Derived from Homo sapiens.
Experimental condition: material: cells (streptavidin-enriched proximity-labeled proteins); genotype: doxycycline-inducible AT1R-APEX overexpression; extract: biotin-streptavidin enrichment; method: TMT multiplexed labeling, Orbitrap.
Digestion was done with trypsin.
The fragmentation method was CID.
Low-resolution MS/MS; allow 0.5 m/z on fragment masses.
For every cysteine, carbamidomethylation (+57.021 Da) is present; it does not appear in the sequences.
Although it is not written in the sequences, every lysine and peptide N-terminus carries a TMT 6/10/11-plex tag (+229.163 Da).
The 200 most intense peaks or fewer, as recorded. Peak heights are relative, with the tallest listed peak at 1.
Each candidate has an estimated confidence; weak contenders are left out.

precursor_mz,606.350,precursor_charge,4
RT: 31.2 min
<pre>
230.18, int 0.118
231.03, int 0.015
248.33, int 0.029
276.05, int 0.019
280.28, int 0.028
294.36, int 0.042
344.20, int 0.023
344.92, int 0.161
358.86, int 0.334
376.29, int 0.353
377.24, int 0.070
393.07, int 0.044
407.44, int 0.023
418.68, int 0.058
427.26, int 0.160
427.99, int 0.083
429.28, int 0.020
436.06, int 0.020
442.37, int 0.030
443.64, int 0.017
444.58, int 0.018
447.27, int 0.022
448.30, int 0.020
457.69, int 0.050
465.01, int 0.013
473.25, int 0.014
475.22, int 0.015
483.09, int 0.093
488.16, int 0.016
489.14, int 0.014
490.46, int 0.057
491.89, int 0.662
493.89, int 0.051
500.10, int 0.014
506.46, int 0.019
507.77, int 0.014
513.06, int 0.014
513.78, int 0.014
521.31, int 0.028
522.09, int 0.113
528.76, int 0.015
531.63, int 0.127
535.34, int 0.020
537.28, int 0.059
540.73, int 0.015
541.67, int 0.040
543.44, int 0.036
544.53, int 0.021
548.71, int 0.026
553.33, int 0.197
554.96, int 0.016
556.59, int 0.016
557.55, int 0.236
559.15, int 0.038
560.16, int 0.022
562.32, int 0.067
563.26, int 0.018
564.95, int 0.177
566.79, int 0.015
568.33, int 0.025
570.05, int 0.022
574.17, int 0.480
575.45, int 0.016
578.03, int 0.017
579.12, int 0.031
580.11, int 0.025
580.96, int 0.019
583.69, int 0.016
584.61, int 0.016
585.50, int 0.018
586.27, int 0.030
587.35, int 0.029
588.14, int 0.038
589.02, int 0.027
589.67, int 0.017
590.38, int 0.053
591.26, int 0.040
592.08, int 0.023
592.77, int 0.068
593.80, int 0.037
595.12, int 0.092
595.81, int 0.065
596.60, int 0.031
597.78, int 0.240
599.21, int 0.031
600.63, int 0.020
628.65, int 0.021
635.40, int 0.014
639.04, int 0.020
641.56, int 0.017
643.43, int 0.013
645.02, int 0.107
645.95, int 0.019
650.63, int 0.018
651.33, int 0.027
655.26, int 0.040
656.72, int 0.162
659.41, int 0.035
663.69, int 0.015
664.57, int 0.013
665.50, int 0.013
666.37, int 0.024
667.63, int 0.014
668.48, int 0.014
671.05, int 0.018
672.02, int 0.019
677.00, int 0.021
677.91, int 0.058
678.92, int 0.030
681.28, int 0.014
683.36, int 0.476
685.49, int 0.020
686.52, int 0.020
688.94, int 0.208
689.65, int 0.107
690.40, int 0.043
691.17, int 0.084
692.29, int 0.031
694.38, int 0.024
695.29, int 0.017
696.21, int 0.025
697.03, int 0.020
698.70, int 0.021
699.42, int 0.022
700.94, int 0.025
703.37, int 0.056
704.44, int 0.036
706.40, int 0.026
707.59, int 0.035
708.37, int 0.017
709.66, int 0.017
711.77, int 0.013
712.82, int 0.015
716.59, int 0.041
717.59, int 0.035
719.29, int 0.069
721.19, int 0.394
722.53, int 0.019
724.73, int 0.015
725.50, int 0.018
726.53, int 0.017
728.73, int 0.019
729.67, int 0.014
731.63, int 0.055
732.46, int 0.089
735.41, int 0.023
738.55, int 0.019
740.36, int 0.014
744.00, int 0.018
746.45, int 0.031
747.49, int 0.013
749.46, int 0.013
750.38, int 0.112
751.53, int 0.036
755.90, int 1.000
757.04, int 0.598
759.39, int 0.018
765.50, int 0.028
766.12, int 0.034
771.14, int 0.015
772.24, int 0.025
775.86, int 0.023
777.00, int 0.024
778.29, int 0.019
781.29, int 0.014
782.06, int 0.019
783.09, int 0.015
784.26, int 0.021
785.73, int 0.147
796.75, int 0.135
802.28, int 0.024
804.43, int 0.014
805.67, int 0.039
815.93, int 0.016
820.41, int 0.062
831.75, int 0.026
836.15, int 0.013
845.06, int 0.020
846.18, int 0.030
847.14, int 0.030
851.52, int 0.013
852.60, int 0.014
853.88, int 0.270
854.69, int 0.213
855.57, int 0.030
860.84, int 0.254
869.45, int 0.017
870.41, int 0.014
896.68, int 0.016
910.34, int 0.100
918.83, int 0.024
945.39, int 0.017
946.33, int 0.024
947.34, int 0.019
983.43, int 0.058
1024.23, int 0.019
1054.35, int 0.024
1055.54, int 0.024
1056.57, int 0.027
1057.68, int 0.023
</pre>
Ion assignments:
- 376.29: y1 +K
- 703.37: y4 +VLD
- 491.89: y6++ +E[Cation:Na]Q
- 691.17: y10++
- 853.88: y13++ +PTQ
- 716.59: b2 +KE
- 358.86: b2++
- 522.09: b5++ +PTQ
- 557.55: b6++ +A
- 656.72: b8++ +VV
- 721.19: b9++ +E
- 860.84: b11++ +E[Cation:Na]Q
- 910.34: b12++ +V
- 796.75: b10++ or y12-H2O++
- 377.24: y1 13C
Leading candidate: KEPTQAVVEEQVLDK, carrying a sodium ion in place of a proton (+21.982 Da) at an undetermined site - 90%
Observed mass: 2421.371 Da